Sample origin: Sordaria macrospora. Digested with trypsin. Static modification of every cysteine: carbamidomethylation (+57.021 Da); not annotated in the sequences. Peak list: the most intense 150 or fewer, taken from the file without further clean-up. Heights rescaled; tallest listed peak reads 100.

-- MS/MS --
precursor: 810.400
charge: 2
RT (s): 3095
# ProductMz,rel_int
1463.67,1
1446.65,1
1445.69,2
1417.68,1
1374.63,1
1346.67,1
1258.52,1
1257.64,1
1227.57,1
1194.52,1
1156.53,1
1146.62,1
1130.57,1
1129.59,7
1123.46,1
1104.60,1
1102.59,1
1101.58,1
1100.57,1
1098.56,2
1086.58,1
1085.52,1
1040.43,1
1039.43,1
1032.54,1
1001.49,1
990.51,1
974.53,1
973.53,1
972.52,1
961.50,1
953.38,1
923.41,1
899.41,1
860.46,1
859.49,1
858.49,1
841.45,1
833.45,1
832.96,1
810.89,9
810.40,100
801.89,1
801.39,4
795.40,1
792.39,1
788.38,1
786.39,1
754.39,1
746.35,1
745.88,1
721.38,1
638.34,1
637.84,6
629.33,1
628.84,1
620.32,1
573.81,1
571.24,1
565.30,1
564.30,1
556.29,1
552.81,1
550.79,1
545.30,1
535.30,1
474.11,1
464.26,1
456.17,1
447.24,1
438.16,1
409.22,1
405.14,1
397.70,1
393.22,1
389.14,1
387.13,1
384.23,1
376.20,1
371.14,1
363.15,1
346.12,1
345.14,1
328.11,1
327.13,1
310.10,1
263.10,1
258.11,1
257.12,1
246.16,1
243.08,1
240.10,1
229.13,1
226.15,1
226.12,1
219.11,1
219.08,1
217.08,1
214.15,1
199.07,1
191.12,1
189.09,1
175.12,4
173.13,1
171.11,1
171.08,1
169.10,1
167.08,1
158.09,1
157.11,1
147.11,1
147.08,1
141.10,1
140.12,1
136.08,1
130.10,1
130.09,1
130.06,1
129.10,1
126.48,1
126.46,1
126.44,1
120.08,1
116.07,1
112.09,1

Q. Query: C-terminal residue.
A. Arginine, i.e. R.

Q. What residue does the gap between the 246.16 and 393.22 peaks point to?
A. The gap is 147.06, which matches phenylalanine (F), residue mass 147.07.

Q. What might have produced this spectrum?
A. {"[Acetyl]-SSEQPATRWAAFAR": "99%"}

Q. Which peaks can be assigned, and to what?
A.
Imm-R-NH3: 112.09
Imm-F: 120.08
int. PA-CO: 141.10
y1-H2O: 157.11
y1-NH3: 158.09
int. PA: 169.10
y1: 175.12
a2: 189.09
int. AF-CO: 191.12
b2-H2O: 199.07
b2: 217.08
int. AF: 219.11
int. QP: 226.12
y2-NH3: 229.13
int. EQ-H2O: 240.10
y2: 246.16
int. EQ: 258.11
int. SEQ-H2O: 327.13
b3-H2O: 328.11
int. SEQ: 345.14
b3: 346.12
y3-NH3: 376.20
y3: 393.22
y4-NH3: 447.24
b4-H2O: 456.17
y4: 464.26
y5: 535.30
y10-NH3++: 565.30
b5: 571.24
y10++: 573.81
y11-H2O++: 628.84
y11-NH3++: 629.33
y11++: 637.84
y11++ isotope: 638.34
y6: 721.38
y13++: 745.88
precursor-H2O++: 801.39
precursor-H2O++ isotope: 801.89
precursor++: 810.40
precursor++ isotope: 810.89
y7-NH3: 860.46
b8: 899.41
y8-NH3: 961.50
y9-NH3: 1032.54
b9: 1085.52
y10-NH3: 1129.59
y10: 1146.62
b10: 1156.53
b11: 1227.57
y11-NH3: 1257.64
b12: 1374.63
a13: 1417.68
b13: 1445.69

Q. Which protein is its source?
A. Imidazoleglycerol-phosphate dehydratase (SMACR_03994, A0A8S8ZKN6), residues 2 to 15.

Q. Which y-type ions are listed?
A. y1, y2, y3, y4, y5, y6, y10, y11 and y13.